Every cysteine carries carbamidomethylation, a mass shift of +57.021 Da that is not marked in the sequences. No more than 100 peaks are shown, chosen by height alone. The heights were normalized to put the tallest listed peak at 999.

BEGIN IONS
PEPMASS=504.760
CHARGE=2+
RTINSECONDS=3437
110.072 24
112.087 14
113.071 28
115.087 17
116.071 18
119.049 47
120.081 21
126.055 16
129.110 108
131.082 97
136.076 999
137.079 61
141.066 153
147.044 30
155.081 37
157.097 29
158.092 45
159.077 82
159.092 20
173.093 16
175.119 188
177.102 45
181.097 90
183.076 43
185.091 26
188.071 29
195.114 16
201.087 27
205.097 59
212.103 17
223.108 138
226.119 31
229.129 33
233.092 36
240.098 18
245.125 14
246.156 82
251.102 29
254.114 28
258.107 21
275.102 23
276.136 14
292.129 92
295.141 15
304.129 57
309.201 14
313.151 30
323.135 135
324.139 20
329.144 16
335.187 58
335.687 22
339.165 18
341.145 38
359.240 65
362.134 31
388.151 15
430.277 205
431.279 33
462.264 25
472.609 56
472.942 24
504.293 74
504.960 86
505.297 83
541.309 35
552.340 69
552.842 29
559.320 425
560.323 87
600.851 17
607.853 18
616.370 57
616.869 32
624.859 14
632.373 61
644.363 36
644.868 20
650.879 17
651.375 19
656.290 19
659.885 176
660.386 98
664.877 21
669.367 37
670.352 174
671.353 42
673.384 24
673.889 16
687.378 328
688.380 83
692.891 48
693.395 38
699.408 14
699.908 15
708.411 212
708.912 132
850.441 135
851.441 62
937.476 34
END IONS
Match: ASYQEALAR, 99%
Modified residues: none | Molecular formula: C43H69N13O15 | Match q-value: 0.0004 | Measured neutral mass: 1007.505 Da
Labelled peaks:
| m/z | ion |
|---|---|
| 136.08 | imm. Y |
| 559.32 | y5 |
| 687.38 | y6 |
| 430.28 | y4 |
| 175.12 | y1 |
| 670.35 | y6-NH3 |
| 141.07 | b2-H2O |
| 223.11 | int SY-CO |
| 850.44 | y7 |
| 131.08 | a2 |
| 292.13 | int YQ |
| 560.32 | y5 iso1 |
| 688.38 | y6 iso1 |
| 159.08 | b2 |
| 246.16 | y2 |
| 359.24 | y3 |
| 851.44 | y7 iso1 |
| 137.08 | imm. Y iso1 |
| 335.19 | y6-H2O^2 |
| 304.13 | b3-H2O |
| 158.09 | y1-NH3 |
| 183.08 | int EA-H2O |
| 671.35 | y6-NH3 iso1 |
| 669.37 | y6-H2O |
| 233.09 | int SY-H2O |
| 541.31 | y5-H2O |
| 937.48 | y8 |
| 229.13 | y2-NH3 |
| 431.28 | y4 iso1 |
| 251.10 | int SY |
| 201.09 | int EA |
| 335.69 | y6-H2O^2 iso1 |
| 258.11 | int QE |
| 240.10 | int QE-H2O |
| 173.09 | int EA-CO |
| 329.14 | int QEA |
| 112.09 | imm. R-NH3 |

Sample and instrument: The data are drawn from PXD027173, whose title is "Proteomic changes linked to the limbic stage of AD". The specimen is from Homo sapiens. The sample: material: brain tissue, entorhinal cortex; clinical group: Alzheimer's disease (Braak stage III-IV); extract: NAS-d3 chemical acetylation, unenriched peptides (global proteome and acetylome). Protein cleavage by trypsin. The spectra come from Q Exactive HF, and fragmentation was by HCD.